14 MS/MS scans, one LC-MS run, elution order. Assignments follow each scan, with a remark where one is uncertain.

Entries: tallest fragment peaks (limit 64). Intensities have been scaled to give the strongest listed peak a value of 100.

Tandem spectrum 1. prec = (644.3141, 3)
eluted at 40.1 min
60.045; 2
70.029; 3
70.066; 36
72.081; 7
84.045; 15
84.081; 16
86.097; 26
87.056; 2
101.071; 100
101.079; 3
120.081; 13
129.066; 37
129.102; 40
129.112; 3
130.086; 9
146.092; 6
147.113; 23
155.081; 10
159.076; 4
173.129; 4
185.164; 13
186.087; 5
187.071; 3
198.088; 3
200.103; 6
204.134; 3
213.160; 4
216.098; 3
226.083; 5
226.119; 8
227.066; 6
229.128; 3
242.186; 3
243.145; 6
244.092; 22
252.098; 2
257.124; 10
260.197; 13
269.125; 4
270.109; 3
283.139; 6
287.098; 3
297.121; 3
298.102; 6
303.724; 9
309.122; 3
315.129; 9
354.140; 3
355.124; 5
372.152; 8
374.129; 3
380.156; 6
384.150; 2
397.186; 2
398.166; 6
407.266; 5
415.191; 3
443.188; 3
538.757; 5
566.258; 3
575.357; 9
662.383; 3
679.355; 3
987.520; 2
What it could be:
* GAQDASN(+0.98)GNKPNNSPAFLK	70%
* GAQDASNGN(+0.98)KPNNSPAFLK	15%
* none of these	15%
Fragment annotation under the best match:
a2	101.071
y1-H2O	129.102
b2	129.066
immonium P	70.066
immonium L/I	86.097
y1	147.113
QD internal	244.092
immonium K-NH3	84.081
immonium Q-NH3	84.045
y2	260.197
immonium F	120.081
b3	257.124
y5	575.357
AQD internal	315.129
y1-NH3	130.086
b4	372.152
AQ internal	200.103
NK internal	243.145
b4-NH3	355.124
y3	407.266
AS internal	159.076
y3(2+)	204.134
a3	229.128
DA internal	187.071
b4-H2O	354.140
b5	443.188
y2-H2O	242.186
a5	415.191
N(+0.98)GN internal	287.098
QD-CO internal	216.098
y6	662.383
SN(+0.98)GN internal	374.129
immonium S	60.045
immonium N	87.056
y9	987.520

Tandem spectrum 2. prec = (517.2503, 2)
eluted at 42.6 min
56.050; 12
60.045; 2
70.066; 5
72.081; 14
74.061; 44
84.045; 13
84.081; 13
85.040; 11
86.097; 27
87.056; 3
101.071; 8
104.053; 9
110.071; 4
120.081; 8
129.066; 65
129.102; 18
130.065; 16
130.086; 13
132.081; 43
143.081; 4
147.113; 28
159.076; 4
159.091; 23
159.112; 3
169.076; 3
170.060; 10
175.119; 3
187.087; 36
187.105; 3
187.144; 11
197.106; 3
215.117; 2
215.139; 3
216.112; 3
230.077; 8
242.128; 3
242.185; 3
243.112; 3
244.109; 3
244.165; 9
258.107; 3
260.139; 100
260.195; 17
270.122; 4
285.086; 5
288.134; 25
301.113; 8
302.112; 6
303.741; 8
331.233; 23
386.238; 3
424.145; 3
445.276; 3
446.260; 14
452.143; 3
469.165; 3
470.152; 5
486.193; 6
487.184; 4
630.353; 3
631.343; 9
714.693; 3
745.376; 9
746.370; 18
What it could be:
* TWDNAN(+0.98)ALK	75%
* TWDN(+0.98)ANALK	20%
Too few site-determining ions to place the modification firmly.
Fragment annotation under the best match:
a2	260.139
a1	74.061
y1	147.113
immonium L/I	86.097
b2	288.134
immonium W	159.091
y3	331.233
y7	746.370
y1-H2O	129.102
y2	260.195
y4	446.260
immonium K-NH3	84.081
y1-NH3	130.086
y6	631.343
DN internal	230.077
DNA internal	301.113
WD internal	302.112
b2-H2O	270.122
y2-H2O	242.185
immonium N	87.056
AN(+0.98)A internal	258.107

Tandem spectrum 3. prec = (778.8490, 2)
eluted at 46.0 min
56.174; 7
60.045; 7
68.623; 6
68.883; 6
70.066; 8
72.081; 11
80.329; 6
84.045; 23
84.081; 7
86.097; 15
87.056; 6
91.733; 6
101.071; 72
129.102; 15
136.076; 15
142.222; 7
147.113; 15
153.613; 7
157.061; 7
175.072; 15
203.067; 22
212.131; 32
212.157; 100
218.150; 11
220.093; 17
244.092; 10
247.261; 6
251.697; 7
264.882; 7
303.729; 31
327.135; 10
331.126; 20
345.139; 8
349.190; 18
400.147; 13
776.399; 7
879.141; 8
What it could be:
* SDQSEYAANLEMAK	90%
Molecular formula: C64H101N17O26S
Calculated monoisotopic mass: 1555.6824 Da
From protein: Proline--tRNA ligase (proS, A0ABM9MRV8)
Order not fixed by the main ion series: S1-D2, S4-A7, A8-E11
Fragment annotation:
immonium Q	101.071
immonium E-H2O	84.045
b2	203.067
b3	331.126
y3	349.190
a2	175.072
y1	147.113
immonium L/I	86.097
immonium Y	136.076
y1-H2O	129.102
b4-H2O	400.147
y2	218.150
QSE internal	345.139
immonium K-NH3	84.081
a1	60.045
y7	776.399
immonium N	87.056

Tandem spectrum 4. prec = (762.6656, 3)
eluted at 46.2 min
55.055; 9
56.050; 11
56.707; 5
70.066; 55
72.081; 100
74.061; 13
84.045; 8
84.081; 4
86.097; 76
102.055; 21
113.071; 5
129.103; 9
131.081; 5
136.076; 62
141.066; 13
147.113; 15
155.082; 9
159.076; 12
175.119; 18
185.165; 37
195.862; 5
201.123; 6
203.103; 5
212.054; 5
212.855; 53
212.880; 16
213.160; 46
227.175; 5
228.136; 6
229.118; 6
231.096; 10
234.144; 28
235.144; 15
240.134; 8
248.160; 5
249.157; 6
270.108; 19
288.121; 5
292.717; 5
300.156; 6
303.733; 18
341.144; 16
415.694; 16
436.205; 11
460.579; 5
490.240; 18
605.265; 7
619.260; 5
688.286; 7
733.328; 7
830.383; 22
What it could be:
* GTDREEM(+15.99)YVGTEAPGADWER selected as M+1	90%
Molecular formula: C95H141N27O37S
Calculated monoisotopic mass: 2283.9702 Da
From protein: Valine--tRNA ligase (valS, A0A3F3GZL7)
Order not fixed by the main ion series: G1-T2, D3-E6, M7-A13, G15-A16, W18-E19
Fragment annotation:
immonium V	72.081
immonium Y	136.076
immonium P	70.066
y7	830.383
immonium E	102.055
GTE-H2O internal	270.108
y1	175.119
y3	490.240
PGAD internal	341.144
y7(2+)	415.694
immonium T	74.061
b2-H2O	141.066
b2	159.076
immonium E-H2O	84.045
y6	733.328
y4	605.265
b6	688.286
a2	131.081
GTE internal	288.121
b11-H2O(2+)	619.260

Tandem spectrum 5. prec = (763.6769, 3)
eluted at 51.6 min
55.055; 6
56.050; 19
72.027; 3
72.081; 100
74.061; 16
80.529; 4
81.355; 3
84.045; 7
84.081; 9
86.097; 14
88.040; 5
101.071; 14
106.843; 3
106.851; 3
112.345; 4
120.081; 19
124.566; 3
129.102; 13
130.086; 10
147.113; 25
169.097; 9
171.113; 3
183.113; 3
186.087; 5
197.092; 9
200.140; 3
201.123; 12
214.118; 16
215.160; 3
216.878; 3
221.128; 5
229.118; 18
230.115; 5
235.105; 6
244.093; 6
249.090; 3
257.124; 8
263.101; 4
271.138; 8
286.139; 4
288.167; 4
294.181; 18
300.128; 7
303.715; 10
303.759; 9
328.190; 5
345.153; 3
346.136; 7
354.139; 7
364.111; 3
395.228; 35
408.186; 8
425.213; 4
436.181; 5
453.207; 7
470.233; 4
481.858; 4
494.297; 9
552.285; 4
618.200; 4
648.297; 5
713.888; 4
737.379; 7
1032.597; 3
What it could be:
* VNGQAVDFTM(+15.99)DNDQDQVTFK selected as M+1	90%
Molecular formula: C96H146N26O37S
Calculated monoisotopic mass: 2287.0063 Da
Order not fixed by the main ion series: V1-N2, Q4-A5, V6-Q14, D15-Q16
Fragment annotation:
immonium V	72.081
y3	395.228
y1	147.113
immonium F	120.081
y2	294.181
b2	214.118
y1(2+)	74.061
immonium Q	101.071
y1-H2O	129.102
VT internal	201.123
y1-NH3	130.086
y4	494.297
immonium K-NH3	84.081
b2-NH3	197.092
GQA internal	257.124
b3	271.138
NGQ internal	300.128
b5-NH3	453.207
immonium Q-NH3	84.045
y6	737.379
DF-CO internal	235.105
DQ internal	244.093
immonium D	88.040
GQ internal	186.087
b5	470.233
AVD internal	286.139
DF internal	263.101
AV internal	171.113
VT-H2O internal	183.113
TM(+15.99) internal	249.090

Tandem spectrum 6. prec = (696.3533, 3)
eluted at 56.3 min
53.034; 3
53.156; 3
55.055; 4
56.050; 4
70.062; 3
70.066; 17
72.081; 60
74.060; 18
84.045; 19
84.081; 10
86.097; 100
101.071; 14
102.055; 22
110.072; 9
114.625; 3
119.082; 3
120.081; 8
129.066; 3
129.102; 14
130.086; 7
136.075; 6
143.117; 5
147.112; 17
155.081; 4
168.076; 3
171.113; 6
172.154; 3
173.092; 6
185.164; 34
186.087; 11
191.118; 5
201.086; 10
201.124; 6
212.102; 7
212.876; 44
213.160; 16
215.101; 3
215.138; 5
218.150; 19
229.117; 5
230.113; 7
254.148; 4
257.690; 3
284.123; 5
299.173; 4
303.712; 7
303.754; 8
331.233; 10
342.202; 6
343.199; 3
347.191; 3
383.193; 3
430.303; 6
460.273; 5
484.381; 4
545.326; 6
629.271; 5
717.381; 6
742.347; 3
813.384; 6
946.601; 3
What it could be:
* AGNRDDLAEATQGELDVLAK selected as M+1	90%
Molecular formula: C86H144N26O34
Calculated monoisotopic mass: 2085.0338 Da
Order not fixed by the main ion series: A1-G2, N3-L7, E9-L15
Fragment annotation:
immonium L/I	86.097
immonium V	72.081
VL-CO internal	185.164
immonium E	102.055
immonium E-H2O	84.045
y2	218.150
y1(2+)	74.060
y1	147.112
VL internal	213.160
y1-H2O	129.102
a2	101.071
QG internal	186.087
y3	331.233
AE internal	201.086
immonium K-NH3	84.081
y1-NH3	130.086
TQ internal	230.113
TQ-H2O internal	212.102
y4	430.303
y5	545.326
y2-NH3	201.124
AT internal	173.092
b8	813.384
DL internal	229.117
AT-H2O internal	155.081
b7	742.347
b2	129.066
DV internal	215.101

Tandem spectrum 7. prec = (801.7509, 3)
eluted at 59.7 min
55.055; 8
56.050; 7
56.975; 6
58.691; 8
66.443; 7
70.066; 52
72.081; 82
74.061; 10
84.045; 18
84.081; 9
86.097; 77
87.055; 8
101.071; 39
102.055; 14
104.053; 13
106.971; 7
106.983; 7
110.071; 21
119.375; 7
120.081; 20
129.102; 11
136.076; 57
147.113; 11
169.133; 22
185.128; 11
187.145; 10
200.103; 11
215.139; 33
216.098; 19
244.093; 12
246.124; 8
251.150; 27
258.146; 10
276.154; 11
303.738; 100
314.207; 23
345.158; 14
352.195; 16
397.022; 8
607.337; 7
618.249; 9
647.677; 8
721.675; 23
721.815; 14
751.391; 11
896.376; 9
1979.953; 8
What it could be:
* LHTLLAQGYSQNEPVGSFALEK selected as M+1	75%
* none of these	25%
Fragment annotation:
immonium V	72.081
immonium L/I	86.097
immonium Y	136.076
immonium P	70.066
immonium Q	101.071
TL internal	215.139
b2	251.150
immonium H	110.071
immonium F	120.081
SQ internal	216.098
immonium E-H2O	84.045
b3	352.195
immonium E	102.055
NE internal	244.093
LA internal	185.128
y2	276.154
y1-H2O	129.102
y7	751.391
y1	147.113
AQ internal	200.103
y2-H2O	258.146
TL-CO internal	187.145
y1(2+)	74.061
immonium K-NH3	84.081
immonium N	87.055
y5	607.337

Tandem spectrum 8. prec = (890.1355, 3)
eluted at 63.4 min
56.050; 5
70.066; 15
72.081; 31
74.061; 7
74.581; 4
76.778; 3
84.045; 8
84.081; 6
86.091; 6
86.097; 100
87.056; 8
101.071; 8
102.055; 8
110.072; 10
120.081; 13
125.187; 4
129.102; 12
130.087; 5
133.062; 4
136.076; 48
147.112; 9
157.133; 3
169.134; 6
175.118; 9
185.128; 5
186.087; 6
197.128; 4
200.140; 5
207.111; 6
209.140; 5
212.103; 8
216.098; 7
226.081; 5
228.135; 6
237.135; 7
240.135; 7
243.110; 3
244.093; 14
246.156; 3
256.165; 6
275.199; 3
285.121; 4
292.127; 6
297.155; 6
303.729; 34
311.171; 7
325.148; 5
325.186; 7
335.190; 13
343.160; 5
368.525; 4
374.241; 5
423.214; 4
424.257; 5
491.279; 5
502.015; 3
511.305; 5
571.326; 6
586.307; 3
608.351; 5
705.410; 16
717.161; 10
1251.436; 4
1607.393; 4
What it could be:
* VPNLFVN(+0.98)GATGISAGYATDIPPHNLK selected as M+1	55%
* VPNLFVNGATGISAGYATDIPPHNLK selected as M+2	35%
The 1 Da shift has two readings: isotope or deamidation.
From protein: DNA topoisomerase 4 subunit A (parC, A0ABN9YJ13)
Fragment annotation under the best match:
immonium L/I	86.097
immonium Y	136.076
immonium V	72.081
y6	705.410
immonium P	70.066
N(+0.98)GA internal	244.093
immonium F	120.081
y1-H2O	129.102
immonium H	110.072
y1	147.112
immonium N	87.056
PN internal	212.103
y1(2+)	74.061
PNL internal	325.186
b3	311.171
SAG internal	216.098
b5	571.326
immonium K-NH3	84.081
a2	169.134
NL internal	228.135
y1-NH3	130.087
y4	511.305
b4	424.257
VN(+0.98)GA internal	343.160
y5	608.351
y3	374.241
NL-CO internal	200.140
b2	197.128

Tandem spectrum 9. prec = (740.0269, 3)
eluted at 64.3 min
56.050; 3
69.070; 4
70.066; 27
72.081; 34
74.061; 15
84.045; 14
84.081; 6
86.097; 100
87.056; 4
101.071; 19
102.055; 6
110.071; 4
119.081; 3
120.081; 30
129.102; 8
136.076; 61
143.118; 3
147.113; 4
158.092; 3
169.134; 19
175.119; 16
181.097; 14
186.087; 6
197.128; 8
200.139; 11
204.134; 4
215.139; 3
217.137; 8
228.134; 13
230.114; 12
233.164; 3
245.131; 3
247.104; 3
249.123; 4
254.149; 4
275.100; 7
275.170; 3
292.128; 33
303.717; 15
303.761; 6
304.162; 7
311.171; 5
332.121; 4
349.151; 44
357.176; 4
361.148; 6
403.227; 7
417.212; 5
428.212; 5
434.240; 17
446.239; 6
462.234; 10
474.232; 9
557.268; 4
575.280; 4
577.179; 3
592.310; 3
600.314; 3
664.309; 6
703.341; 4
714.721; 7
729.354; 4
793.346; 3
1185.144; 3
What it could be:
* YQGIPVGGYTQIFENM(+15.99)VER selected as M+1	90%
Molecular formula: C99H149N25O31S
Calculated monoisotopic mass: 2216.0572 Da
Order not fixed by the main ion series: Y1-Q2, P5-F13, N15-M16
Fragment annotation:
immonium L/I	86.097
immonium Y	136.076
b3	349.151
immonium V	72.081
b2	292.128
immonium F	120.081
immonium P	70.066
PV-CO internal	169.134
immonium Q	101.071
a4	434.240
y1	175.119
immonium T	74.061
immonium E-H2O	84.045
TQ internal	230.114
b4	462.234
PVGGY internal	474.232
PV internal	197.128
y3	403.227
y2	304.162
b2-NH3	275.100
QG internal	186.087
immonium E	102.055
y5	664.309
PVGG internal	311.171
immonium N	87.056
PVG internal	254.149
PVGGYT internal	575.280
y6-CH4SO	729.354
b3-NH3	332.121
y1-NH3	158.092
y6	793.346

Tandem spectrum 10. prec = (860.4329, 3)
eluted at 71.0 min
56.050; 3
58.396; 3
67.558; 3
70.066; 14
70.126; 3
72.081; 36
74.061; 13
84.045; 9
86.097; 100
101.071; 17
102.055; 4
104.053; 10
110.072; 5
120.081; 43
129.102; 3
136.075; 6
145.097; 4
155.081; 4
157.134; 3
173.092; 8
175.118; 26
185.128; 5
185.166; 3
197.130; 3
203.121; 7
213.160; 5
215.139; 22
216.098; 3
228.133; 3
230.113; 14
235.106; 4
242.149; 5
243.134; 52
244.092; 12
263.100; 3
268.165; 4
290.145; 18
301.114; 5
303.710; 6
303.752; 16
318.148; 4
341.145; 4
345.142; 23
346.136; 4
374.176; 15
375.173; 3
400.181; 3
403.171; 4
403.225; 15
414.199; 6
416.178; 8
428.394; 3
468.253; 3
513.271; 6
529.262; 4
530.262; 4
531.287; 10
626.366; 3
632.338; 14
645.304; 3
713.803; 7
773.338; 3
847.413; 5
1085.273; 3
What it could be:
* LEMVGDQLVLATQDFASQTQIDR selected as M+1	99%
Molecular formula: C110H180N30O39S
Calculated monoisotopic mass: 2577.2745 Da
Order not fixed by the main ion series: L1-E2, V4-G5, L8-A16, S17-Q18
Fragment annotation:
immonium L/I	86.097
b2	243.134
immonium F	120.081
immonium V	72.081
y1	175.118
TQD internal	345.142
a2	215.139
y2	290.145
immonium Q	101.071
y3	403.225
b3	374.176
TQ internal	230.113
y5	632.338
immonium T	74.061
DQ internal	244.092
immonium M	104.053
y4	531.287
immonium E-H2O	84.045
ATQD internal	416.178
AT internal	173.092
GDQL internal	414.199
y4-H2O	513.271
y7	847.413
GDQ internal	301.114
LA internal	185.128
LV internal	213.160
QL internal	242.149
DF-CO internal	235.106
immonium E	102.055
AT-CO internal	145.097
AT-H2O internal	155.081
b5	530.262
VGDQ internal	400.181
DF internal	263.100
LA-CO internal	157.134
b6	645.304
LV-CO internal	185.166
SQ internal	216.098
b7	773.338

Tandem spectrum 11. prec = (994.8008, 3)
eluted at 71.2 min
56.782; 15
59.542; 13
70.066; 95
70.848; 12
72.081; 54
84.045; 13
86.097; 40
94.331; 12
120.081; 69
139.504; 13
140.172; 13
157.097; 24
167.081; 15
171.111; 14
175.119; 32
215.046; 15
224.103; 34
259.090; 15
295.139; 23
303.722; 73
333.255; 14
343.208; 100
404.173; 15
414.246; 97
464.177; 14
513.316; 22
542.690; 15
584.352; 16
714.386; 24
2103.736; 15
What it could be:
* EAGFEELN(+0.98)DLFAGPSAVAFSNDDAVAPAR selected as M+1	30%
* EAGFEELNDLFAGPSAVAFSN(+0.98)DDAVAPAR selected as M+1	25%
* none of these	45%
Fragment annotation under the best match:
y3	343.208
y4	414.246
immonium P	70.066
immonium F	120.081
immonium V	72.081
immonium L/I	86.097
y1	175.119
y5	513.316
y6	584.352
AV internal	171.111
FSND internal	464.177
immonium E-H2O	84.045

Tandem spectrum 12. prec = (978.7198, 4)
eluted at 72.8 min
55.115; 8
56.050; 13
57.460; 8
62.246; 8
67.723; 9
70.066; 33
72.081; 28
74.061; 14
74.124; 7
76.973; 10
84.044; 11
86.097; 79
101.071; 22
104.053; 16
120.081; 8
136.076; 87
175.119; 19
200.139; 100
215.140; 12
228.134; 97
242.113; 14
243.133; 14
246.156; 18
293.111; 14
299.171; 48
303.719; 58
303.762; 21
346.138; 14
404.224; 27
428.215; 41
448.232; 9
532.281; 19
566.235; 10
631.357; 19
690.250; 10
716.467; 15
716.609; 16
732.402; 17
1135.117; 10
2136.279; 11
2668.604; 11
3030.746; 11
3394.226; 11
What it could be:
* NIAEPTM(+15.99)AYQGTQATSAVELYEMAYASTGLTVQSAAR selected as M+1	45%
* NIAEPTMAYQGTQATSAVELYEM(+15.99)AYASTGLTVQSAAR selected as M+1	45%
Too few site-determining ions to place the modification firmly.
Fragment annotation under the best match:
a2	200.139
b2	228.134
immonium Y	136.076
immonium L/I	86.097
b3	299.171
b4	428.215
immonium P	70.066
immonium V	72.081
y4	404.224
immonium Q	101.071
y6	631.357
y1	175.119
y5	532.281
y2	246.156
y7	732.402
immonium M	104.053
YE internal	293.111
immonium T	74.061
EL internal	243.133
LT internal	215.140
immonium E-H2O	84.044

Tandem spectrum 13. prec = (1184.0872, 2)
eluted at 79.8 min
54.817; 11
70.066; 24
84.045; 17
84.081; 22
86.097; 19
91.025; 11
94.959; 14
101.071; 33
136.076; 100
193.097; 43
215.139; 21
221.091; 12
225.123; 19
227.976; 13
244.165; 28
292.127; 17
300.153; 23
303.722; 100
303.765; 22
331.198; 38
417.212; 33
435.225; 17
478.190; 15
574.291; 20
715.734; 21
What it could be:
* ELGYQPEAMDNFIGLLGWSPK selected as M+2	50%
* none of these	50%
Fragment annotation:
immonium Y	136.076
GY-CO internal	193.097
y3	331.198
immonium Q	101.071
y2	244.165
immonium P	70.066
b3	300.153
immonium K-NH3	84.081
a2	215.139
y5	574.291
b2-H2O	225.123
immonium L/I	86.097
immonium E-H2O	84.045
YQ internal	292.127
GY internal	221.091

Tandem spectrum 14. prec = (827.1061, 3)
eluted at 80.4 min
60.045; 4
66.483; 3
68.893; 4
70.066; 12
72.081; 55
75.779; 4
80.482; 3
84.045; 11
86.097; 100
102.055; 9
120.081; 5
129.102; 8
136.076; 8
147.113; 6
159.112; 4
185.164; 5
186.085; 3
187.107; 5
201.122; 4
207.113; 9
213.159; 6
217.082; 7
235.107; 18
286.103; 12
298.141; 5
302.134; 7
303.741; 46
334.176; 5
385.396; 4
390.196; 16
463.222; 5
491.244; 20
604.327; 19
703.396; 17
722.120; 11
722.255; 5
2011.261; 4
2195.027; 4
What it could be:
* YAVEGLQALSESVDSLIVITNEK selected as M+1	90%
Molecular formula: C109H180N26O39
Calculated monoisotopic mass: 2477.2901 Da
From protein: Cell division protein FtsZ (ftsZ, A0A3F3GWZ9)
Order not fixed by the main ion series: Y1-A2, G5-I17, N21-E22
Fragment annotation:
immonium L/I	86.097
immonium V	72.081
y4	491.244
y5	604.327
b2	235.107
y6	703.396
y3	390.196
immonium E-H2O	84.045
a2	207.113
immonium E	102.055
y1-H2O	129.102
immonium Y	136.076
SVD internal	302.134
SE internal	217.082
IV internal	213.159
y1	147.113
b3	334.176
SV internal	187.107
IV-CO internal	185.164
b4	463.222
immonium S	60.045
SV-CO internal	159.112
LS internal	201.122

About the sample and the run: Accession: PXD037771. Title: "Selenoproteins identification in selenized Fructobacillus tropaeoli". The sample analysed here came from Fructobacillus tropaeoli. Conditions of this sample: strain: CRL 2034; material: cell-free extract; medium: MRSf; time: 24 h growth; extract: size-exclusion chromatography selenium peak fraction, trypsin digest. The proteins had been digested by trypsin. Precursors were fragmented using HCD; instrument: Q Exactive HF.